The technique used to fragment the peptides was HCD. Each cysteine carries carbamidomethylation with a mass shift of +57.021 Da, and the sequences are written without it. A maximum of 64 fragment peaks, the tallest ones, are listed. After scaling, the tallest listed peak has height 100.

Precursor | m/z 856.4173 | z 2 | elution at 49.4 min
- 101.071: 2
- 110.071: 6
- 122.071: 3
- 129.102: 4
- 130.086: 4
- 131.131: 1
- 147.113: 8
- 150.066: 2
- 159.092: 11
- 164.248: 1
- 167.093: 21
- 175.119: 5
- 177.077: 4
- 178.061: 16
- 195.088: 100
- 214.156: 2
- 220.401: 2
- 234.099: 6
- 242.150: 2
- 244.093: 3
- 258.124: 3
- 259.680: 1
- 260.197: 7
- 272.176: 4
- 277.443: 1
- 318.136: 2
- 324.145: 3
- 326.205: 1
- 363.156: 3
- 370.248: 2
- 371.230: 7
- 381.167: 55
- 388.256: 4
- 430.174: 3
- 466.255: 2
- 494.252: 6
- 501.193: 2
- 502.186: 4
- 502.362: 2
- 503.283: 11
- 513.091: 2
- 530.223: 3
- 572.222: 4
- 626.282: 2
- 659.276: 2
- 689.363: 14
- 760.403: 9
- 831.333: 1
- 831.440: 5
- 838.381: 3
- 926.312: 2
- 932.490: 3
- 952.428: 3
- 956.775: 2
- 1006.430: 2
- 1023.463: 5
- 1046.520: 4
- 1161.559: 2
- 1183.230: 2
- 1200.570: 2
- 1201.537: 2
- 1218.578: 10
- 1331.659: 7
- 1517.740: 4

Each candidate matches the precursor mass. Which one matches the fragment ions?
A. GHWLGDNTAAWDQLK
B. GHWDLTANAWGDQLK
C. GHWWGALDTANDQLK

GHWLGDNTAAWDQLK, choice A. Matched b and y ions stand at 18 for A, 8 for B and 8 for C.

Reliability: confident
Annotation:
- b2, 195.088
- b3, 381.167
- a2, 167.093
- y5, 689.363
- immonium W, 159.092
- y4, 503.283
- y11, 1218.578
- y6, 760.403
- y1, 147.113
- y3-NH3, 371.230
- y12, 1331.659
- y2, 260.197
- b4, 494.252
- immonium H, 110.071
- b10, 1023.463
- y7, 831.440
- y3, 388.256
- y1-H2O, 129.102
- y9, 1046.520
- b2-H2O, 177.077
- y1-NH3, 130.086
- y13, 1517.740
- b9, 952.428
- internal-AW, 258.124
- internal-WDQ, 430.174
- y8, 932.490
- internal-HW, 324.145
- internal-DQ, 244.093
- b3-H2O, 363.156
- y3-H2O, 370.248
- internal-QL, 242.150
- immonium Q, 101.071
- a4, 466.255
- y10, 1161.559
- internal-QL-CO, 214.156
- b10-NH3, 1006.430
- y11-H2O, 1200.570